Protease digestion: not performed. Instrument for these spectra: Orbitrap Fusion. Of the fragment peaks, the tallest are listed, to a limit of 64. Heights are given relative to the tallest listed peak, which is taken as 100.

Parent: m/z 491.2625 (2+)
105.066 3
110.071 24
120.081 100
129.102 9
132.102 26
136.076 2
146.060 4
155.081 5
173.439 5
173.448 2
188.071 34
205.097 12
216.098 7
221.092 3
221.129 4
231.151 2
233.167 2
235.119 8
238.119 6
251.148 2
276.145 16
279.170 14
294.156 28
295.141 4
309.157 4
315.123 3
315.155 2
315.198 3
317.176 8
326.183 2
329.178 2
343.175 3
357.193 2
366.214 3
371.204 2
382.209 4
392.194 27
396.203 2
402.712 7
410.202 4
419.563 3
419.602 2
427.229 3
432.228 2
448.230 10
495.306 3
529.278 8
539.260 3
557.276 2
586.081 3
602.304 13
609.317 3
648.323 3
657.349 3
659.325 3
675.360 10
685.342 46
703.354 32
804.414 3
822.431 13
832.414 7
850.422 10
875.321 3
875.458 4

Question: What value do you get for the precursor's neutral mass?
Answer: In daltons, 980.510, from (m/z − 1.00728) × 2.

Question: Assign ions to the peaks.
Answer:
| m/z | ion |
|---|---|
| 132.102 | y1 +L |
| 279.170 | y2 +F |
| 294.156 | b3 +GVH |
| 448.230 | b5 +PG |
| 602.304 | b7 +PG |
| 703.354 | b8 +T |
| 850.422 | b9 +F |
| 276.145 | b3-18 |
| 685.342 | b8-18 |
| 343.175 | b8-18^2+ |
| 832.414 | b9-18 |
| 129.102 | a2 |
| 675.360 | a8 |
| 822.431 | a9 |
| 155.081 | int(PG) |
| 235.119 | int(HP) |
| 309.157 | int(PGPG) |
| 410.202 | int(PGPGT) |
| 557.276 | int(PGPGTF) |
| 110.071 | immonium H |
| 120.081 | immonium F |

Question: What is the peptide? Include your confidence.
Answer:
#1 GVHPGPGTFL (confidence 99%)

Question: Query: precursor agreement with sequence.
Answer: Against the calculated m/z of 491.2613, the error is +2.5 ppm.

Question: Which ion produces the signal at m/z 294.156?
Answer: The peak at m/z 294.156 belongs to b3, i.e. the first 3 residues (GVH), charge 1+.

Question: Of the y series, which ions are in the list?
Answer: y1 and y2.